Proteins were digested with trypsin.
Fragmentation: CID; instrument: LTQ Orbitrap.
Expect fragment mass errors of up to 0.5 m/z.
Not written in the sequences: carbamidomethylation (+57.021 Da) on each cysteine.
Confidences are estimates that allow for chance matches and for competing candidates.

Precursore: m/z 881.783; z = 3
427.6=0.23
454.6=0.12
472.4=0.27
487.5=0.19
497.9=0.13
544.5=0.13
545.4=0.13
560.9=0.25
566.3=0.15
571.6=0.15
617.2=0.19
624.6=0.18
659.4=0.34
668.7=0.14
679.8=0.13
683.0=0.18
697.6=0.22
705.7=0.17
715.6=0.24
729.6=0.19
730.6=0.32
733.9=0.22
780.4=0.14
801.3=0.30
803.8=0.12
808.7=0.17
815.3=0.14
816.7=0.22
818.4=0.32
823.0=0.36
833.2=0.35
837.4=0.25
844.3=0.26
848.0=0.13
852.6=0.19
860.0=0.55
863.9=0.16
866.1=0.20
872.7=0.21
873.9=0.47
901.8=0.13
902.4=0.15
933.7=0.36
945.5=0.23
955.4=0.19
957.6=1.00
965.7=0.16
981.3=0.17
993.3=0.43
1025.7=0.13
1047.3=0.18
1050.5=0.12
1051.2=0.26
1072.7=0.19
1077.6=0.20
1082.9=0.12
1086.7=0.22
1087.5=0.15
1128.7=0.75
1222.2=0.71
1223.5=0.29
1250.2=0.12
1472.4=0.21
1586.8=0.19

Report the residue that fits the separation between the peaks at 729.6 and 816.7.
The two peaks differ by 87.1; this matches serine (S), residue mass 87.0.

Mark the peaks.
472.4: y4 | 729.6: y7 | 816.7: y8 | 1128.7: y11 | 715.6: y13^2 | 823.0: y15^2 | 872.7: y16^2 | 957.6: y18^2 | 993.3: y19^2 | 1050.5: y20^2 | 1222.2: y23^2 | 815.3: y23^3 | 544.5: b5 | 659.4: b6 | 730.6: b7 | 1586.8: b15 | 1086.7: b21^2 | 1077.6: b21-H2O^2

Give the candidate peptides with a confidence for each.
{"SIDDLDAGIVNTDWALKSGLSPAER": "99%"}

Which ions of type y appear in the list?
y4, y7, y8, y11, y13, y15, y16, y18, y19, y20 and y23.

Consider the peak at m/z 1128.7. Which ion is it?
At m/z 1128.7: y11, corresponding to the last 11 residues (ALKSGLSPAER), charge 1+.